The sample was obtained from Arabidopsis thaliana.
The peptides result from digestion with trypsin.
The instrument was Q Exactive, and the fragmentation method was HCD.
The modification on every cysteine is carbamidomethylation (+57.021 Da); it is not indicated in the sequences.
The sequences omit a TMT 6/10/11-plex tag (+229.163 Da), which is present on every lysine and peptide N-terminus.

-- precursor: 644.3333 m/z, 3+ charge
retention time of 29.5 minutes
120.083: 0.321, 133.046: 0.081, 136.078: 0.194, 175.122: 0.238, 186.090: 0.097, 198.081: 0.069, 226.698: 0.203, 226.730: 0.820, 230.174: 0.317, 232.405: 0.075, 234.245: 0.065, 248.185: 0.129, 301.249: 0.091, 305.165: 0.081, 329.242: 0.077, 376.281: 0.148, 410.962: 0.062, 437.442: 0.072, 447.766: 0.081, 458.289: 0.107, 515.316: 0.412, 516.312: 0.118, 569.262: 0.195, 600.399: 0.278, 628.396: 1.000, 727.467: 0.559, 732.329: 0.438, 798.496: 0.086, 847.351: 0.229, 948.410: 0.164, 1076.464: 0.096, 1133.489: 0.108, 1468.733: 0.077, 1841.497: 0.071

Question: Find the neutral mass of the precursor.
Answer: 1929.978 Da, the result of (m/z minus 1.00728) times 3.

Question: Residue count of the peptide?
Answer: Peptide length = 16 residues.

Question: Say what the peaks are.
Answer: y1+ +R = 175.122 | y4+ +SCF = 569.262 | y5+ +Y = 732.329 | y6+ +D = 847.351 | y7+ +T = 948.410 | y9+ +GA = 1076.464 | y10+ +G = 1133.489 | b1+ +V = 329.242 | b2+ +E = 458.289 | b3+ +G = 515.316 | b4+ +L = 628.396 | b5+ +V = 727.467 | b6+ +A = 798.496 | y2-NH3+ = 305.165 | a1+ = 301.249 | a4+ = 600.399 | AGG internal = 186.090 | immonium F = 120.083 | immonium C(cam) = 133.046 | immonium Y = 136.078 | whole tag = 230.174 | b3+ 13C = 516.312

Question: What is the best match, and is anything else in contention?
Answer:
* VEGLVAGGATDYSCFR | 99%

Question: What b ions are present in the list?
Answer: b1, b2, b3, b4, b5 and b6.

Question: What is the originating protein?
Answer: CLIP-associated protein (CLASP, Q8RWY6), residues 310 to 325 (other genes whose proteins hold it: 2).

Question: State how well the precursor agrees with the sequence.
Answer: Taking 644.3225 as the calculated m/z, the error equals +16.7 ppm.